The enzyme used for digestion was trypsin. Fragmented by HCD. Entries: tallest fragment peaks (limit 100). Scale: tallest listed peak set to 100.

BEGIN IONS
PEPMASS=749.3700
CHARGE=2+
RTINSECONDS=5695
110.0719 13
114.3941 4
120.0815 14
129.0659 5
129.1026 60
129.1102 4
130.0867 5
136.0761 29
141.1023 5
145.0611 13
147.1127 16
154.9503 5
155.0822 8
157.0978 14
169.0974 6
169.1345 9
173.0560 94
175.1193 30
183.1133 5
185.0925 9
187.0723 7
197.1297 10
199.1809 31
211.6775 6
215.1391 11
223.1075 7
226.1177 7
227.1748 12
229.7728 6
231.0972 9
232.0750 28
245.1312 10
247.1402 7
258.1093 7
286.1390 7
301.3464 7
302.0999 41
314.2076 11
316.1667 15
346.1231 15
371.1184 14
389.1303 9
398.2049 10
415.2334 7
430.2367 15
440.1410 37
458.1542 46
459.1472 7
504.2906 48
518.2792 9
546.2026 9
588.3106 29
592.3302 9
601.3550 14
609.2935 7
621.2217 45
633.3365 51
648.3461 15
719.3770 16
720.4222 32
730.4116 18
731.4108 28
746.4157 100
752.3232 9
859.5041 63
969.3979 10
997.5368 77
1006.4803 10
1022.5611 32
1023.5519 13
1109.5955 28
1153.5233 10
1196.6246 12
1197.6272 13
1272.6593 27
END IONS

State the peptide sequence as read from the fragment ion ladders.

The precursor ion (m/z 749.3700, charge 2+) has a neutral mass of 1496.725 Da.

y ladder from the C-terminus, baseline water + proton = 19.018:
y1 147.1127: +128.0949 = K
y ion 504.2906: +357.1779 = an unassigned stretch
y ion 633.3365: +129.0459 = E
y ion 746.4157: +113.0792 = L/I
y ion 859.5041: +113.0884 = L/I
y ion 1022.5611: +163.0570 = Y
y ion 1109.5955: +87.0344 = S
y ion 1196.6246: +87.0291 = S
The last y ion falls 301.11 short of MH+, which corresponds to a gap that may be D + W (this step gives no order)

Reading the b ions from the N-terminus, with a proton (1.007) as the start:
b ion 173.0560: +172.0487 = a gap that may be D + G (this step gives no order)
b ion 302.0999: +129.0439 = E
b ion 389.1303: +87.0304 = S
b ion 752.3232: +363.1929 = an unassigned stretch

Together the steps give [172.0487]ESSYLLE[357.1779]K, with each open stretch written as its mass. L = Leu or Ile.

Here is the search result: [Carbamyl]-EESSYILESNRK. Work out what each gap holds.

[Carbamyl]-E accounts for the 172.0487 gap (calc. 172.048).
SNR accounts for the 357.1779 gap (calc. 357.176).
The peptide's calculated mass is 1496.711 Da.

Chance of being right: 0.90
Explained peaks: 129.1026: y1-H2O, 130.0867: y1-NH3, 136.0761: imm(Y), 145.0611: a1, 147.1127: y1, 173.0560: b1, 199.1809: int(IL-CO), 227.1748: int(IL), 302.0999: b2, 371.1184: b3-H2O, 389.1303: b3, 458.1542: b4-H2O, 504.2906: y4, 621.2217: b5-H2O, 633.3365: y5, 746.4157: y6, 752.3232: b6, 859.5041: y7, 1022.5611: y8, 1109.5955: y9, 1196.6246: y10, 1197.6272: y10 isotope